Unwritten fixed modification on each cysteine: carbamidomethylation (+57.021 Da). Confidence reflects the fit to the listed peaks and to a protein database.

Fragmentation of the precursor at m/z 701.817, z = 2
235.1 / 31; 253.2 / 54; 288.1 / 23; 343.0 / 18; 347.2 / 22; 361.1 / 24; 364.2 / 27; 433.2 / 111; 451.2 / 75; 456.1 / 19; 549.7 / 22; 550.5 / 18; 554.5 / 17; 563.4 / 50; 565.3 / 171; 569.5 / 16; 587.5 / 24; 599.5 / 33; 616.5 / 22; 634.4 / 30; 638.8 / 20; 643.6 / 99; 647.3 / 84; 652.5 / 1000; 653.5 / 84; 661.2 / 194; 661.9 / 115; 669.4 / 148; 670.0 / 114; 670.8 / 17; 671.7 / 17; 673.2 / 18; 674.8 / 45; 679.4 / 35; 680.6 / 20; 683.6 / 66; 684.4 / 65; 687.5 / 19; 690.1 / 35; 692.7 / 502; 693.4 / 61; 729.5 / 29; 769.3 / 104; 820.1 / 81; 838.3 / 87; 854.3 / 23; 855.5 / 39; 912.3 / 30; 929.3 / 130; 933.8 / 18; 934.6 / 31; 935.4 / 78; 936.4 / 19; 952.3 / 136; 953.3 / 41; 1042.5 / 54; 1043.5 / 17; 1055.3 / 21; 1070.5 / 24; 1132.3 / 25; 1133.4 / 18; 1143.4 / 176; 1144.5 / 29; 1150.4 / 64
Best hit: VCTLCGFNPTPH, probability 99%
Modifications: only the fixed ones
Theoretical neutral mass: 1401.6169 Da
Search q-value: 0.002
Protein: Protein bassoon (Bsn, O88778)
Measured neutral mass: 1401.619 Da
Termini: one end was not made by the enzyme
Identified fragments:
| m/z | ion |
|---|---|
| 652.5 | y11++ |
| 692.7 | prec-H2O++ |
| 1143.4 | y10 |
| 565.3 | y5 |
| 952.3 | b8 |
| 929.3 | y8 |
| 433.2 | y4-H2O |
| 769.3 | y7 |
| 838.3 | b7 |
| 820.1 | b7-H2O |
| 935.4 | b8-NH3 |
| 451.2 | y4 |
| 1150.4 | b10 |
| 253.2 | y2 |
| 1042.5 | y9 |
| 953.3 | b8 13C |
| 235.1 | y2-H2O |
| 634.4 | b5 |
| 912.3 | y8-NH3 |
| 1144.5 | y10 13C |
| 1132.3 | b10-H2O |
| 361.1 | b3 |
| 936.4 | b8-NH3 13C |
| 1043.5 | y9 13C |

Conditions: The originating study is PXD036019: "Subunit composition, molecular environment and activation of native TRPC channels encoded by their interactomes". Organisms in this study: Mus musculus and Rattus norvegicus. The sample: material: brain plasma membrane-enriched fraction; extract: solubilised in ComplexioLyte CL-91. Peptides were produced with trypsin as the protease. The fragment scans are low resolution (about ±0.5 m/z).